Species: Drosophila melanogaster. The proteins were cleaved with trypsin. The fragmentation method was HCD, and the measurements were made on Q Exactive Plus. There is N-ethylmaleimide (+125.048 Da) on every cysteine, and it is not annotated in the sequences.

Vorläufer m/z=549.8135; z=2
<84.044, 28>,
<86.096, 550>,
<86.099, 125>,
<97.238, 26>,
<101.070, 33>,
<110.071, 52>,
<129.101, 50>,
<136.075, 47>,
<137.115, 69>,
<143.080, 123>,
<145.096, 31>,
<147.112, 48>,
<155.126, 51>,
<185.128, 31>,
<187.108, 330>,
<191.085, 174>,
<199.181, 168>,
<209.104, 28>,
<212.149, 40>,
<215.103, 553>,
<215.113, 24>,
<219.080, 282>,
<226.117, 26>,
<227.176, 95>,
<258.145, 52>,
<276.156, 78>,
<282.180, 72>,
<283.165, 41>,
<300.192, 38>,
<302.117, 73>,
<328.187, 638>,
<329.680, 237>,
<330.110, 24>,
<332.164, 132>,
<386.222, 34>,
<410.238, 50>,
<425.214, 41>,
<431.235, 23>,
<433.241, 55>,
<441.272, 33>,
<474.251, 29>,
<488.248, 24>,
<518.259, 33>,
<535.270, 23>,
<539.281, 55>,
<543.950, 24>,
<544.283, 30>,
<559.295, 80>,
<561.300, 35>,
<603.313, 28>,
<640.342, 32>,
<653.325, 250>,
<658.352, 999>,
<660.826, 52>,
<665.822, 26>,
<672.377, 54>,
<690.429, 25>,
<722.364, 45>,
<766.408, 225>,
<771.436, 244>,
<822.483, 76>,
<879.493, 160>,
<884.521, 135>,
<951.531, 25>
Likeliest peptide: DVIIPQAQSK
Confidence: 0.99
Theoretical neutral mass: 1097.6081 Da
Precursor error: +4.0 ppm
Bond coverage: 6 of 9
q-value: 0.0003
Stretches of unproven order: D1-V2, A7-S9
Marked peaks:
<84.044, 28> = immonium Q-NH3,
<86.096, 550> = immonium L/I,
<86.099, 125> = unknown,
<97.238, 26> = unknown,
<101.070, 33> = immonium Q,
<110.071, 52> = unknown,
<129.101, 50> = y1-H2O,
<136.075, 47> = unknown,
<137.115, 69> = unknown,
<143.080, 123> = unknown,
<145.096, 31> = unknown,
<147.112, 48> = y1,
<155.126, 51> = unknown,
<185.128, 31> = unknown,
<187.108, 330> = a2,
<191.085, 174> = unknown,
<199.181, 168> = internal II-CO,
<209.104, 28> = unknown,
<212.149, 40> = unknown,
<215.103, 553> = b2,
<215.113, 24> = unknown,
<219.080, 282> = unknown,
<226.117, 26> = internal PQ,
<227.176, 95> = internal II,
<258.145, 52> = unknown,
<276.156, 78> = unknown,
<282.180, 72> = unknown,
<283.165, 41> = unknown,
<300.192, 38> = a3,
<302.117, 73> = unknown,
<328.187, 638> = b3,
<329.680, 237> = y6^2,
<330.110, 24> = unknown,
<332.164, 132> = unknown,
<386.222, 34> = y7^2,
<410.238, 50> = internal IPQA,
<425.214, 41> = internal PQAQ,
<431.235, 23> = unknown,
<433.241, 55> = y4,
<441.272, 33> = b4,
<474.251, 29> = unknown,
<488.248, 24> = unknown,
<518.259, 33> = unknown,
<535.270, 23> = unknown,
<539.281, 55> = unknown,
<543.950, 24> = unknown,
<544.283, 30> = unknown,
<559.295, 80> = unknown,
<561.300, 35> = y5,
<603.313, 28> = unknown,
<640.342, 32> = y6-H2O,
<653.325, 250> = unknown,
<658.352, 999> = y6,
<660.826, 52> = unknown,
<665.822, 26> = unknown,
<672.377, 54> = unknown,
<690.429, 25> = unknown,
<722.364, 45> = unknown,
<766.408, 225> = unknown,
<771.436, 244> = y7,
<822.483, 76> = unknown,
<879.493, 160> = unknown,
<884.521, 135> = y8,
<951.531, 25> = unknown